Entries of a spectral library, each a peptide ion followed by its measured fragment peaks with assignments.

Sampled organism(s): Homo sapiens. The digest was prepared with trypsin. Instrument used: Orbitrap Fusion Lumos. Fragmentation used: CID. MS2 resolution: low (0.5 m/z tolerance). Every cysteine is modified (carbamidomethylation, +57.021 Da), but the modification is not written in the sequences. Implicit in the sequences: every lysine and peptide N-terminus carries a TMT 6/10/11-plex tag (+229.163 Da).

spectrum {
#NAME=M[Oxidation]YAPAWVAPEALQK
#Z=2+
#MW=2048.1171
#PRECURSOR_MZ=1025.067
MZ | INTENSITY | assignment
---: | ---: | ---:
1817.76 | 11 | 
1673.28 | 21 | 
1510.62 | 21 | 
1509.81 | 18 | 
1439.87 | 14 | y11 isotope
1438.93 | 150 | y11
1361.81 | 10 | b10
1270.86 | 35 | y9
1189.00 | 17 | 
1135.58 | 32 | b8
1084.70 | 41 | y8
1071.66 | 25 | 
1067.55 | 11 | 
1066.58 | 11 | 
1064.66 | 24 | b7
1016.32 | 17 | 
1007.29 | 23 | 
1000.68 | 56 | 
998.52 | 18 | 
994.32 | 26 | 
993.15 | 999 | 
992.49 | 13 | 
985.66 | 67 | y7
984.45 | 18 | 
965.62 | 32 | b6
937.66 | 11 | 
914.62 | 82 | y6
901.54 | 14 | 
779.52 | 19 | b5
715.47 | 12 | 
688.55 | 23 | y4
611.39 | 50 | b3
547.32 | 41 | 
540.28 | 28 | 
539.36 | 32 | 
519.35 | 12 | 
476.37 | 16 | 
}
Assignment confidence: 99%